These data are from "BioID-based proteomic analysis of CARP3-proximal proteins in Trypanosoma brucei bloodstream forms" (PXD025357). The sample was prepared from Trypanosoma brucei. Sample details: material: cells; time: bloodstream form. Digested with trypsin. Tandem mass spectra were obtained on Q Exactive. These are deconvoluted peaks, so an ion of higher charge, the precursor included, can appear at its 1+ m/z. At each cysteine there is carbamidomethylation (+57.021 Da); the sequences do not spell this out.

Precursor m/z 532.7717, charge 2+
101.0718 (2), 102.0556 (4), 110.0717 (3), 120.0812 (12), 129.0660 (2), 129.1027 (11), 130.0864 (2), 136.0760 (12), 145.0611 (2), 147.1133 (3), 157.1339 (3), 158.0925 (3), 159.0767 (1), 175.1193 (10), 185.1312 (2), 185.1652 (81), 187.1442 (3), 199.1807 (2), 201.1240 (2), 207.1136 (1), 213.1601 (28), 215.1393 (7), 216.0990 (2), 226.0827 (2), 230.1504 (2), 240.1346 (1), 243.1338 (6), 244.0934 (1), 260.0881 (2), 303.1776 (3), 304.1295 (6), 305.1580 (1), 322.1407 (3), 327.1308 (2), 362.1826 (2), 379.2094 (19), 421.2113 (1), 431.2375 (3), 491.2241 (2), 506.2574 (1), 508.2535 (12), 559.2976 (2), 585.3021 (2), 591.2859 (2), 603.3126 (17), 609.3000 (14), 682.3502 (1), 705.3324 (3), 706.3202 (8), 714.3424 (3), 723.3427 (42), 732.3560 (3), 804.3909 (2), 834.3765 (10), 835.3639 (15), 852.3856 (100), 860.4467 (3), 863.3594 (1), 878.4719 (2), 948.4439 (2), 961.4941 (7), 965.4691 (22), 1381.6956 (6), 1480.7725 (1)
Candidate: VLENTEGFR
ID confidence: confident
Molecular formula: C46H73N13O16 | Monoisotopic mass: 1063.5298 Da | Mass error: -0.9 ppm | Intensity explained: 76% | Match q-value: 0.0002 | Protein match: Heat shock 70 kDa protein, mitochondrial, putative (Tb06.4F7.750, Q585X3) | Protein's organism: Trypanosoma brucei | Order taken from the database: G7-F8
Assignments:
101.0718 2 ?
102.0556 4 Imm-E
110.0717 3 ?
120.0812 12 Imm-F
129.0660 2 ?
129.1027 11 ?
130.0864 2 ?
136.0760 12 ?
145.0611 2 ?
147.1133 3 ?
157.1339 3 ?
158.0925 3 y1-NH3
159.0767 1 ?
175.1193 10 y1
185.1312 2 ?
185.1652 81 a2
187.1442 3 ?
199.1807 2 ?
201.1240 2 ?
207.1136 1 ?
213.1601 28 b2
215.1393 7 internal LE-CO
216.0990 2 internal NT
226.0827 2 internal EN-H2O
230.1504 2 ?
240.1346 1 ?
243.1338 6 internal LE
244.0934 1 internal EN
260.0881 2 ?
303.1776 3 ?
304.1295 6 ?
305.1580 1 ?
322.1407 3 ?
327.1308 2 ?
362.1826 2 y3-NH3
379.2094 19 y3
421.2113 1 ?
431.2375 3 ?
491.2241 2 y4-NH3
506.2574 1 ?
508.2535 12 y4
559.2976 2 ?
585.3021 2 ?
591.2859 2 y5-H2O
603.3126 17 ?
609.3000 14 y5
682.3502 1 ?
705.3324 3 y6-H2O
706.3202 8 y6-NH3
714.3424 3 ?
723.3427 42 y6
732.3560 3 ?
804.3909 2 ?
834.3765 10 y7-H2O
835.3639 15 y7-NH3
852.3856 100 y7
860.4467 3 ?
863.3594 1 ?
878.4719 2 ?
948.4439 2 y8-NH3
961.4941 7 ?
965.4691 22 y8
1381.6956 6 ?
1480.7725 1 ?